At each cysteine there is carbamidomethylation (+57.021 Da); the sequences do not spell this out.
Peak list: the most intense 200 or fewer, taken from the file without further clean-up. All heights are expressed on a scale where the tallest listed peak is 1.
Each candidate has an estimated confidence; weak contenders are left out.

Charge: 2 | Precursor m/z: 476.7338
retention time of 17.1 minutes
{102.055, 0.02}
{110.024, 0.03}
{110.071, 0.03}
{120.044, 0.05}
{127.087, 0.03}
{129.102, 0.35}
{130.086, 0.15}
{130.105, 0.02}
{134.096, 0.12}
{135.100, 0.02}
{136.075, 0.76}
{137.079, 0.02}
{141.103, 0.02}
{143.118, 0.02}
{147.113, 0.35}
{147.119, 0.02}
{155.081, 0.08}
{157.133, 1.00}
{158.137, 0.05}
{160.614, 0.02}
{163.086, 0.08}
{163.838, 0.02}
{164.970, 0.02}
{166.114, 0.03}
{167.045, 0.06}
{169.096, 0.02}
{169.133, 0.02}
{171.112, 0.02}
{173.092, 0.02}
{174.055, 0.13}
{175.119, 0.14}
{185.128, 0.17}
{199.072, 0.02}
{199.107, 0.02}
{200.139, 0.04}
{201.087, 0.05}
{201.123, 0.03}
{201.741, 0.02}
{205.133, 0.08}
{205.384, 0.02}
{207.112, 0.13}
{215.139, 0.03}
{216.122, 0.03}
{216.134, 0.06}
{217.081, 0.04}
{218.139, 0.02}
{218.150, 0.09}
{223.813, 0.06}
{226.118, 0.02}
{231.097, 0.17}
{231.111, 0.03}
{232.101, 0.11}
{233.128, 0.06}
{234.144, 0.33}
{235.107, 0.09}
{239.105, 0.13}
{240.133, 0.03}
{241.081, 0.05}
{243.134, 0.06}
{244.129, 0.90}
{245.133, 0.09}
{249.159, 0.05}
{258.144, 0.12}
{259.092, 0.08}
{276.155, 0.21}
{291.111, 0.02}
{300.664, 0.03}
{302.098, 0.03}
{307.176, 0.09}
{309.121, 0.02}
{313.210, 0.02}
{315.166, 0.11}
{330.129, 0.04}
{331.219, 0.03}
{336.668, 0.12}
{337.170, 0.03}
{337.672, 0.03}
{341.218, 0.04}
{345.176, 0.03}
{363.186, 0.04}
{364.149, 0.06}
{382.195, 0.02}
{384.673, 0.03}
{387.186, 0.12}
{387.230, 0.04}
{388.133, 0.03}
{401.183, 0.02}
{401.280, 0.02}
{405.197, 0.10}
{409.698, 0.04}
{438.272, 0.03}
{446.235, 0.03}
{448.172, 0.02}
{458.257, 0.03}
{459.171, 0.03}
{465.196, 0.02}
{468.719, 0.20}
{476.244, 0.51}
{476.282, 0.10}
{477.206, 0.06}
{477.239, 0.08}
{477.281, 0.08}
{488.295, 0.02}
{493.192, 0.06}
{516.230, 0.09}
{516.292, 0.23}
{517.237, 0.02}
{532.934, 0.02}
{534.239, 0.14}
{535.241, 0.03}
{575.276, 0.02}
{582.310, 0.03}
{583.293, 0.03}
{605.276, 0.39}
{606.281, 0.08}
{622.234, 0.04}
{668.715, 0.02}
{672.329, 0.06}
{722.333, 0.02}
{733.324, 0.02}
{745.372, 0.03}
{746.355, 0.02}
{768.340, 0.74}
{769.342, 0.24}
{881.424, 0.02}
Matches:
1) ALYAEEEK [confident, 99%]
Mods: none | Matched intensity: 51% | Neutral mass: 951.453 Da | Order taken from the database: none
Marked peaks: 157.133 (a2) | 136.075 (immonium Y) | 768.340 (y6) | 605.276 (y5) | 129.102 (y1-H2O) | 147.113 (y1) | 769.342 (y6 isotope) | 276.155 (y2) | 231.097 (int. EE-CO) | 185.128 (b2) | 130.086 (y1-NH3) | 534.239 (y4) | 207.112 (int. YA-CO) | 258.144 (y2-H2O) | 387.186 (y3-H2O) | 405.197 (y3) | 235.107 (int. YA) | 516.230 (y4-H2O) | 606.281 (y5 isotope) | 259.092 (int. EE) | 493.192 (int. YAEE) | 364.149 (int. YAE) | 201.087 (int. AE) | 241.081 (int. EE-H2O) | 158.137 (a2 isotope) | 330.129 (int. AEE) | 384.673 (y6++) | 459.171 (int. AEEE) | 388.133 (int. EEE) | 535.241 (y4 isotope) | 137.079 (immonium Y isotope) | 102.055 (immonium E) | 881.424 (y7) | 517.237 (y4-H2O isotope) | 173.092 (int. AE-CO) | 130.105 (y1-H2O isotope)

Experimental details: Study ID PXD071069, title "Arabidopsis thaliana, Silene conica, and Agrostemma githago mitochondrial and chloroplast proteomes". Recorded for this sample: organism: Arabidopsis thaliana; strain: Col-0; material: purified chloroplasts from rosette leaves; time: about 9 weeks after sowing; medium: potting mix, short day (10 h light); extract: PreOmics iST lysis, S-trap tryptic digest. The enzyme used for digestion was trypsin. Instrument used: Q Exactive HF. Fragmentation used: HCD.